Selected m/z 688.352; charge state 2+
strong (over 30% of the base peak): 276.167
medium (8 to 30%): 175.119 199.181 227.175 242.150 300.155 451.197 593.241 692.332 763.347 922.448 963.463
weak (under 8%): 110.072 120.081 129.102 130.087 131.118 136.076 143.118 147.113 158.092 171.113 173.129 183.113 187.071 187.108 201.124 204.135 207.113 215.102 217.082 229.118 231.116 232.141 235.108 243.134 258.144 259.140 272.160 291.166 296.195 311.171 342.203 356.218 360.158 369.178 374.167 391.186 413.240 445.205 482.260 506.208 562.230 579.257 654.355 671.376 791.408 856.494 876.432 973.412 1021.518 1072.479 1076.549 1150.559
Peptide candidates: {"ADILSIAVSDDEK": "99%"}
Formula: C58H98N14O24; Monoisotopic mass: 1374.6878 Da; Bonds covered: 9 of 12; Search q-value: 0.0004; Neutral mass: 1374.689 Da; Order taken from the database: A1-D2, A7-V8, D11-E12
Ions assigned:
  147.113 y1 +K
  391.186 y3 +DE
  506.208 y4 +D
  593.241 y5 +S
  763.347 y7 +AV
  876.432 y8 +I
  963.463 y9 +S
  1076.549 y10 +L
  187.071 b2 +AD
  300.155 b3 +I
  413.240 b4 +L
  129.102 y1-H2O
  130.087 y1-NH3
  258.144 y2-H2O
  482.260 b5-H2O
  272.160 a3

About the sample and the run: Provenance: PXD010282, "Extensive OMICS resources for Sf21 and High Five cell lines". Species listed for the study: Spodoptera frugiperda and Trichoplusia ni. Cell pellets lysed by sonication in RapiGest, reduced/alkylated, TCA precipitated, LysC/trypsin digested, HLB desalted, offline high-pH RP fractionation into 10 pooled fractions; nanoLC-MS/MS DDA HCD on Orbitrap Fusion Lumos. Proteins were proteolysed with trypsin. Fragment m/z values are singly charged equivalents where a charge could be assigned, and as recorded otherwise.